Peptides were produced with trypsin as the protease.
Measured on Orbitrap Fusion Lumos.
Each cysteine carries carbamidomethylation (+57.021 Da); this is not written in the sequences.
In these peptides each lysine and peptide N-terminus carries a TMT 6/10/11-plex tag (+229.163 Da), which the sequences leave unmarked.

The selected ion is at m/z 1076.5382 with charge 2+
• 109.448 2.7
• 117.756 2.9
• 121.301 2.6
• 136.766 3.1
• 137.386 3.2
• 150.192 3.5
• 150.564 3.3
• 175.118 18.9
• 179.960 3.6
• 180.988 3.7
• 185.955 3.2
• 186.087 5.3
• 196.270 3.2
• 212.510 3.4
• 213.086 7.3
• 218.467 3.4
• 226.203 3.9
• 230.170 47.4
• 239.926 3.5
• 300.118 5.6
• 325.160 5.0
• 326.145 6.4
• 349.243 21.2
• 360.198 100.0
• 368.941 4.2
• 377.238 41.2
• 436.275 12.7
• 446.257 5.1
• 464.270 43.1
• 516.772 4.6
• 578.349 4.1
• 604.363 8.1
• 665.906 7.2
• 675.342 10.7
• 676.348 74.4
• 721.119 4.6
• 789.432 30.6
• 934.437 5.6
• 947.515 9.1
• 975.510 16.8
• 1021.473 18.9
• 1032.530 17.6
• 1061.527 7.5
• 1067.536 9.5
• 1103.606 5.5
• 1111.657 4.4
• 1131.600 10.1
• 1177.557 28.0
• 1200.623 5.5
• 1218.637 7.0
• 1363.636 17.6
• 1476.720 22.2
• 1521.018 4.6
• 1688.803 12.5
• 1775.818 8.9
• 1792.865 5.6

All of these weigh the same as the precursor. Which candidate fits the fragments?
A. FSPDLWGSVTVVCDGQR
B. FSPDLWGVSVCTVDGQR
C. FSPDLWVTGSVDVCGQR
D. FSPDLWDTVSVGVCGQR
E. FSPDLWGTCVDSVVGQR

B, which is FSPDLWGVSVCTVDGQR. Matched b and y fragment ions: 16 for A, 19 for B, 13 for C, 13 for D and 14 for E.

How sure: 99%
Peaks accounted for:
y1+	175.12
int. GQ	186.09
int. PD	213.09
intact tag	230.17
int. SPD	300.12
a1+	349.24
y3+	360.20
b1+	377.24
a2+	436.28
b2-H2O+	446.26
b2+	464.27
y6+	675.34
b4+	676.35
b5+	789.43
y8+	934.44
a6+	947.52
b6+	975.51
y9+	1021.47
b7+	1032.53
parent-H2O++	1067.54
a8+	1103.61
b8+	1131.60
y11+	1177.56
b9-H2O+	1200.62
b9+	1218.64
y12+	1363.64
y13+	1476.72
y15+	1688.80
y16+	1775.82
b14+	1792.87